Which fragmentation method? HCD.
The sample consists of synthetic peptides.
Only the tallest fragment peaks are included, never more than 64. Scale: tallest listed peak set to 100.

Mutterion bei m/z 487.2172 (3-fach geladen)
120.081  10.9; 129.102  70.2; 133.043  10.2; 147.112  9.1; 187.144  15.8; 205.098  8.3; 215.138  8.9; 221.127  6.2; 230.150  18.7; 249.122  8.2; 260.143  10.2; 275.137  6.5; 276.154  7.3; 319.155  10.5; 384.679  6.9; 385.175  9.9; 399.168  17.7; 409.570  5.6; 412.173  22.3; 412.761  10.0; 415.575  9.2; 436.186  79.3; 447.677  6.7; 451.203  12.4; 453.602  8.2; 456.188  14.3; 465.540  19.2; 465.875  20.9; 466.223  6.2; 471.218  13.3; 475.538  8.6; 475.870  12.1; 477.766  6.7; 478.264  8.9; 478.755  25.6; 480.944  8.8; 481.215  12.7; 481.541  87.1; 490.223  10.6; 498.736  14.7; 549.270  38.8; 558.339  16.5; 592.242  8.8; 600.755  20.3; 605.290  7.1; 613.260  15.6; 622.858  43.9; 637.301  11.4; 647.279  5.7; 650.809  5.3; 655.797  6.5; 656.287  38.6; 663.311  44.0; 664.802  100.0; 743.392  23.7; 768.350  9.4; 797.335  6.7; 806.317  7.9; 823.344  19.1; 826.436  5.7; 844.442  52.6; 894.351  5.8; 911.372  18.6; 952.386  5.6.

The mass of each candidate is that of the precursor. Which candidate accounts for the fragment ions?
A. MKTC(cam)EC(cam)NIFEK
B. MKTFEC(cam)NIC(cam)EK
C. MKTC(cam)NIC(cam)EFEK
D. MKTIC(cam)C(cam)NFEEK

Final answer: B, MKTFEC(cam)NIC(cam)EK. Matches (b and y ions) = 5 for A, 18 for B, 5 for C and 5 for D.

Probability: 99%
Peak annotations: 147.112 (y1), 276.154 (y2), 436.186 (y3), 549.270 (y4), 275.137 (y4++), 663.311 (y5), 823.344 (y6), 412.173 (y6++), 952.386 (y7), 600.755 (y9++), 664.802 (y10++), 260.143 (b2), 637.301 (b5), 319.155 (b5++), 797.335 (b6), 399.168 (b6++), 911.372 (b7), 456.188 (b7++), 129.102 (y1-H2O), 806.317 (y6-NH3), 592.242 (y9-NH3++), 655.797 (y10-H2O++), 656.287 (y10-NH3++), 894.351 (b7-NH3), 447.677 (b7-NH3++), 481.215 (precursor-H2O+++), 481.541 (precursor-NH3+++), 221.127 (int. TF-CO), 230.150 (int. KT), 249.122 (int. TF), 120.081 (imm(F)), 133.043 (imm(C(cam)))